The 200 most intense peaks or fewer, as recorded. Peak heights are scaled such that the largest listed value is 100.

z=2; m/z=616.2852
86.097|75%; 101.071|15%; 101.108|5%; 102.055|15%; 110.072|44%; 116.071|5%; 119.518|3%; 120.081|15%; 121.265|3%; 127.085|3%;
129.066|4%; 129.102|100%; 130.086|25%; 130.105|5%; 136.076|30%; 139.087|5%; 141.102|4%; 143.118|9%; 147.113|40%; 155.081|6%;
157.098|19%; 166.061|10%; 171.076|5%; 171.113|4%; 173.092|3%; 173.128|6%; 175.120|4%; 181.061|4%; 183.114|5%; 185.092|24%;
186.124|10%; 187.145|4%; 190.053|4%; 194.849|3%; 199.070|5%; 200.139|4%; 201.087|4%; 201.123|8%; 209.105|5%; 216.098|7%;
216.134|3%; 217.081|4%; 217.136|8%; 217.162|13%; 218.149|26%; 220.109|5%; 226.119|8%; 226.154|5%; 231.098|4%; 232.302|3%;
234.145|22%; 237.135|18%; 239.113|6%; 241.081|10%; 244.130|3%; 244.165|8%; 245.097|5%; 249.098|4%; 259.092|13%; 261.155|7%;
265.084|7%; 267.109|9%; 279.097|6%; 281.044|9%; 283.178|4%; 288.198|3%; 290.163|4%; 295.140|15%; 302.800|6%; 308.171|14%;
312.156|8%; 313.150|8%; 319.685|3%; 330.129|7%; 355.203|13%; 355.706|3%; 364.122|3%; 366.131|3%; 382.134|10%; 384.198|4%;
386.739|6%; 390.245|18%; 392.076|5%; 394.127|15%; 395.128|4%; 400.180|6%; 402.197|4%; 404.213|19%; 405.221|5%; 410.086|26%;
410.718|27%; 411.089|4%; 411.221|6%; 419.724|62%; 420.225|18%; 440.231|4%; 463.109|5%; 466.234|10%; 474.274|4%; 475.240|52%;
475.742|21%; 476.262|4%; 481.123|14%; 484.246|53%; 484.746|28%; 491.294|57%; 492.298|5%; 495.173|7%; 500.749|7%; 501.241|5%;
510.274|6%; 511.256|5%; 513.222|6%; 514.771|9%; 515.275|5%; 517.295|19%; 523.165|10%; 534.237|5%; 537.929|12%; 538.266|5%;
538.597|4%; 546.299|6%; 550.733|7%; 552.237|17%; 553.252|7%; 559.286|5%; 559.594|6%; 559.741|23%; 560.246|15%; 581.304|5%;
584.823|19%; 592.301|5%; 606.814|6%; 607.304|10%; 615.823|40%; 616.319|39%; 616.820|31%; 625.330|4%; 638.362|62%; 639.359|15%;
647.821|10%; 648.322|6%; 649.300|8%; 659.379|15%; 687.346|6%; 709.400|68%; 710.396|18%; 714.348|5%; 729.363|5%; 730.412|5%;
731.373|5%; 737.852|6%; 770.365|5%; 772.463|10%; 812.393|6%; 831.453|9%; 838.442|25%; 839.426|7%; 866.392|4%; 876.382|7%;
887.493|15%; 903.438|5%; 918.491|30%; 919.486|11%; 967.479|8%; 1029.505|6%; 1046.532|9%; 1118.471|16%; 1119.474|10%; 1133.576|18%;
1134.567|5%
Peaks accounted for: 147.11 [y1], 234.15 [y2], 390.25 [y3], 491.29 [y4], 638.36 [y5], 319.69 [y5^2], 709.40 [y6], 355.20 [y6^2], 838.44 [y7], 419.72 [y7^2], 967.48 [y8], 484.25 [y8^2], 1118.47 [y9], 559.74 [y9^2], 265.08 [b2], 394.13 [b3], 523.17 [b4], 129.10 [y1-H2O], 130.09 [y1-NH3], 216.13 [y2-H2O], 410.72 [y7-H2O^2], 475.24 [y8-H2O^2], 550.73 [y9-H2O^2], 366.13 [a3], 495.17 [a4], 173.09 [int. EA-CO], 201.09 [int. EA], 231.10 [int. EE-CO], 241.08 [int. EE-H2O], 259.09 [int. EE], 281.04 [int. C[Trioxidation]E], 330.13 [int. EEA], 392.08 [int. C[Trioxidation]EE-H2O], 405.22 [int. FTR], 410.09 [int. C[Trioxidation]EE], 476.26 [int. AFTR], 481.12 [int. C[Trioxidation]EEA], 86.10 [L/I immonium], 101.11 [K immonium], 102.06 [E immonium], 120.08 [F immonium], 130.11 [y1-H2O isotope], 355.71 [y6^2 isotope], 395.13 [b3 isotope], 411.09 [int. C[Trioxidation]EE isotope], 411.22 [y7-H2O^2 isotope], 420.23 [y7^2 isotope], 475.74 [y8-H2O^2 isotope], 484.75 [y8^2 isotope], 492.30 [y4 isotope], 560.25 [y9^2 isotope], 639.36 [y5 isotope], 1119.47 [y9 isotope]
Assignment: IC[Trioxidation]EEAFTRSK (0.90)
Modifications: trioxidation on C2; Mass error: +0.6 ppm; Share of listed intensity explained: 50%; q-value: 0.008; From protein: 2-oxoglutarate dehydrogenase complex component E1 (Ogdh, Q60597); Position in protein: 565-574; Species: Mus musculus; Residues the ladder does not order: none

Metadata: Sample species: Mus musculus. The sample: strain: NRAS-mutated mouse melanoma cells; material: cultured melanoma cells; medium: HAM F-12 with 10% fetal bovine serum; extract: anti-ARAF immunoprecipitation, on-bead tryptic digest. Enzyme: trypsin. Which instrument and fragmentation? Q Exactive HF-X and HCD.